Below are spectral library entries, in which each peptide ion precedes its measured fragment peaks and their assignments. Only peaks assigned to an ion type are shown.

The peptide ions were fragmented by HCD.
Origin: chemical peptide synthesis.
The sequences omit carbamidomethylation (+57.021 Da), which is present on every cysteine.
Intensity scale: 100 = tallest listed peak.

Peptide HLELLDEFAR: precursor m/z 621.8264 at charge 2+
102.054 2 imm. E
110.071 28 imm. H
120.081 2 imm. F
175.119 5 y1
223.155 37 a2
243.133 6 int. LE
251.150 75 b2
362.181 13 b3-H2O
380.193 11 b3
393.225 5 y3
493.276 10 b4
522.266 18 y4
606.361 6 b5
612.823 23 precursor-H2O++
637.297 11 y5
721.390 13 b6
750.376 16 y6
863.460 27 y7
974.489 4 y8-H2O
992.503 100 y8
997.496 3 b8
1105.585 38 y9
Confidence in the match: very high

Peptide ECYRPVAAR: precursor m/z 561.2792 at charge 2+
102.055 10 a1
112.087 11 imm. R-NH3
136.075 22 imm. Y
158.092 19 y1-NH3
175.119 70 y1
229.129 13 y2-NH3
246.154 9 y2
257.159 8 y5++
272.069 18 b2-H2O
290.080 17 b2
317.193 14 y3
353.649 7 b5++
416.258 7 y4
416.742 20 y7++
496.287 7 y5-NH3
496.757 30 y8++
513.314 100 y5
552.274 51 precursor-H2O++
552.768 23 precursor-NH3++
609.246 20 b4
652.389 21 y6-NH3
805.375 9 b6
815.451 25 y7-NH3
848.408 9 a7
858.392 8 b7-H2O
876.403 20 b7
919.447 23 a8
947.441 15 b8
Confidence in the match: very high